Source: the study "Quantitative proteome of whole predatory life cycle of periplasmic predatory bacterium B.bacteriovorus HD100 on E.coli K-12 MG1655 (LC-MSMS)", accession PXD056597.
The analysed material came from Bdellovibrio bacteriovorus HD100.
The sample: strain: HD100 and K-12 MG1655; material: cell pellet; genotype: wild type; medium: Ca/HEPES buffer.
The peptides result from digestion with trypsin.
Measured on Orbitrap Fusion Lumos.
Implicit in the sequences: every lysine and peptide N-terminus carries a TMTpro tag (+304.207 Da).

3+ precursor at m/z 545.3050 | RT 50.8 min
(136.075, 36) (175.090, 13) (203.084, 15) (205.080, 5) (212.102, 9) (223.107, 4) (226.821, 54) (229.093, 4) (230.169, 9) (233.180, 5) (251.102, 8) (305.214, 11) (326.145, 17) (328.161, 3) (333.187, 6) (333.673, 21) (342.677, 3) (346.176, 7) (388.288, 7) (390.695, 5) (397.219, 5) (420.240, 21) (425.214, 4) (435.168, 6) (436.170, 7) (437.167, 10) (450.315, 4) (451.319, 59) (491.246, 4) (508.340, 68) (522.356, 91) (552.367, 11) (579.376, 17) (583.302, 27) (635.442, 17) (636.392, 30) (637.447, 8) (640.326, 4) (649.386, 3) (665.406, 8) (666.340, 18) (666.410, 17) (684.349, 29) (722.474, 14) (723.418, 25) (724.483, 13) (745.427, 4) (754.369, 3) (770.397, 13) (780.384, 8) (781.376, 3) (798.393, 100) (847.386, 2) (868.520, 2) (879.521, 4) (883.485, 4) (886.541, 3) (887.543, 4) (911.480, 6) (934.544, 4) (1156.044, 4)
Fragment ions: b4 798.393, y2 508.340, y1 451.319, imm Y 136.075, y4 636.392, b3 684.349, b2 583.302, b1 420.240, b3-H2O 666.340, y3 579.376, a4 770.397, cleaved tag 305.214, b4-H2O 780.384, b5 911.480, a5 883.485
What it could be: {"DYTNISGAGK": "very strong, 99%"}
Formula: C59[13C]14H118N14[15N]4O23; Cleavages seen: 9 of 9; Protein's organism: Bdellovibrio bacteriovorus; Precursor neutral mass: 1632.893 Da; Residues whose order the peaks leave open: none